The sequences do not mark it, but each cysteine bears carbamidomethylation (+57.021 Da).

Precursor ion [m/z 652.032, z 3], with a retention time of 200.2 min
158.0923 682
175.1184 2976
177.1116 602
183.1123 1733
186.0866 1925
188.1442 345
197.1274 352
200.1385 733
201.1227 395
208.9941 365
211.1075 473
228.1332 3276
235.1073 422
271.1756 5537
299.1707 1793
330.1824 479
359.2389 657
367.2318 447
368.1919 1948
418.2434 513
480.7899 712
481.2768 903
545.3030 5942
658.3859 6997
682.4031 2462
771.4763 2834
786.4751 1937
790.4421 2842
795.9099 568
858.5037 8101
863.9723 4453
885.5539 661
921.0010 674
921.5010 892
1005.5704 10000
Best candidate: LNFSEPFIVVGQTLLVR, carrying a sodium ion in place of a proton (+21.982 Da) at an undetermined site (prob. 0.40)
Marked peaks: 158.0923 y1-NH3 | 175.1184 y1 | 200.1385 a2 | 211.1075 b2-NH3 | 228.1332 b2 | 786.4751 y7 | 790.4421 y14^2 | 863.9723 y15^2 | 885.5539 y8 | 921.0010 y16^2 | 921.5010 y16^2 isotope

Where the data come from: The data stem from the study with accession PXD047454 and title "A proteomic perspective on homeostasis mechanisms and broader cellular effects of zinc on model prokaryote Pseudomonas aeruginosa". The origin of the sample is Pseudomonas aeruginosa PAO1. Recorded for this sample: material: cells; medium: M9 minimal medium; time: 16 h (mid-log phase). The peptides come from proteins digested with trypsin. Run on Q Exactive.